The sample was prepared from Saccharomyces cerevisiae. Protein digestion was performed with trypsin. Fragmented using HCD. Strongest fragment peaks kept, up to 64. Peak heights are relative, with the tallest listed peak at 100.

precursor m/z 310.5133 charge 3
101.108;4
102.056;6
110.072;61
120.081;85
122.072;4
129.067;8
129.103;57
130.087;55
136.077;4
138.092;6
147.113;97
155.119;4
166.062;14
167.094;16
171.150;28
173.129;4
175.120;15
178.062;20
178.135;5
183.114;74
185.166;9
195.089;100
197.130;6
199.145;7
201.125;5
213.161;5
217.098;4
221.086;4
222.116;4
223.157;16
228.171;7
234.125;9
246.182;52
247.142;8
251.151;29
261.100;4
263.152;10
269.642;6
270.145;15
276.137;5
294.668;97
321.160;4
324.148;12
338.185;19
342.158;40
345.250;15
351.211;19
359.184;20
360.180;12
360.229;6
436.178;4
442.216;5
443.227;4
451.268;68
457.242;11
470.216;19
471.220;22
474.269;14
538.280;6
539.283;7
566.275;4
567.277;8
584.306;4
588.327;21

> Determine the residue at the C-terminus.
R = arginine.

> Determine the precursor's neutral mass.
Mass (neutral) 928.518 Da, computed as (m/z − 1.00728) × 3.

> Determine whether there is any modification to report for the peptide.
No, there is none to report.

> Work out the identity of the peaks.
175.120 (y1), 338.185 (y2), 451.268 (y3), 588.327 (y4), 294.668 (y4++), 351.211 (y5++), 321.160 (y2-NH3), 102.056 (a1), 201.125 (a2), 110.072 (immonium H), 136.077 (immonium Y)

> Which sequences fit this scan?
EVLHLYR
Chance of being right: 0.98

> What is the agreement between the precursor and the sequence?
Expected m/z 310.5116; deviation +5.4 ppm.

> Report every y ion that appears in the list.
y1, y2, y3, y4 and y5.